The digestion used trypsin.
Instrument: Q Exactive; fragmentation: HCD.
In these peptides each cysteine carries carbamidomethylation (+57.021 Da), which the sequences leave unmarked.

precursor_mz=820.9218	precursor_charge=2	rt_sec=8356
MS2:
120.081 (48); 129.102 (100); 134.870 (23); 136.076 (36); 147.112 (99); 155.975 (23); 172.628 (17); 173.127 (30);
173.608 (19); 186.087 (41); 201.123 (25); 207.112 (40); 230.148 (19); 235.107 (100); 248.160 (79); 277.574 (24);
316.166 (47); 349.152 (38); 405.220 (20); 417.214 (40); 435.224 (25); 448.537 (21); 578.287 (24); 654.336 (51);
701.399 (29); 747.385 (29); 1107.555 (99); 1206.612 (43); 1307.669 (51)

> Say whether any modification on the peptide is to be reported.
No modifications to list.

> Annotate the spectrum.
147.112: y1 +K
248.160: y2 +T
1107.555: y10
1206.612: y11 +V
1307.669: y12 +T
654.336: y12^2+
747.385: y14^2+ +SV
235.107: b2 +FS
435.224: b4 +VT
129.102: y1-H2O
230.148: y2-H2O
316.166: b3-H2O
417.214: b4-H2O
207.112: a2
173.127: internal VT-CO
201.123: internal VT
120.081: imm. F

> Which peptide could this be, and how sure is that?
#1 FSVTVDTSKDAELTK: 0.99

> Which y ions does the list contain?
y1, y2, y10, y11, y12 and y14.